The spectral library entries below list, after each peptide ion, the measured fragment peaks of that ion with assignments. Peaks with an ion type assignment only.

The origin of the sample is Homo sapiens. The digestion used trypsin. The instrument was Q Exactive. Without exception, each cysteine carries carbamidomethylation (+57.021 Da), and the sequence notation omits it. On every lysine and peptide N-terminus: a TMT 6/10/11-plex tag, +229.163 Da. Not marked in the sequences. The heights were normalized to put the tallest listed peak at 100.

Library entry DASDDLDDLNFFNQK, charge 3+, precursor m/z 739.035
120.081 <49%>(immonium F) 201.123 <15%>(DL-CO internal) 229.118 <9%>(DL internal) 230.170 <57%>(tag ion)
345.197 <15%>(b1) 376.275 <46%>(y1) 416.234 <9%>(b2) 503.267 <8%>(b3)
504.334 <20%>(y2) 600.284 <7%>(b4-H2O) 618.294 <23%>(b4) 618.378 <26%>(y3)
715.316 <7%>(b5-H2O) 733.317 <100%>(b5) 765.442 <16%>(y4) 846.404 <8%>(b6)
961.429 <12%>(b7) 1058.448 <9%>(b8-H2O) 1076.453 <43%>(b8)
How sure: 0.99

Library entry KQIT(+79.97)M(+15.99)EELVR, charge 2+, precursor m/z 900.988
112.087 <6%>(immonium R-NH3) 158.092 <9%>(y1-NH3) 175.119 <38%>(y1) 230.170 <100%>(tag ion)
257.161 <7%>(y2-NH3) 387.272 <16%>(y3) 516.315 <16%>(y4) 559.435 <10%>(a1)
587.427 <24%>(b1) 645.356 <9%>(y5) 658.869 <12%>(b7-H3PO4++) 687.492 <11%>(a2)
715.487 <20%>(b2) 728.393 <16%>(y6-CH4SO) 828.573 <6%>(b3) 852.001 <20%>(parent-H3PO4++)
911.608 <15%>(b4-H3PO4)
How sure: 0.99

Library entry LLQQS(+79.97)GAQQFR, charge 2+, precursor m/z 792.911
120.080 <11%>(immonium F) 158.092 <5%>(y1-NH3) 175.119 <22%>(y1) 230.170 <100%>(tag ion)
315.259 <13%>(a1) 322.186 <7%>(y2) 343.254 <25%>(b1) 450.246 <5%>(y3)
456.337 <12%>(b2) 584.395 <16%>(b3) 706.362 <10%>(y6) 712.453 <7%>(b4)
743.919 <27%>(parent-H3PO4++) 781.476 <4%>(b5-H3PO4) 903.438 <6%>(y8-H3PO4) 1031.501 <9%>(y9-H3PO4)
1144.582 <10%>(y10-H3PO4)
How sure: 0.99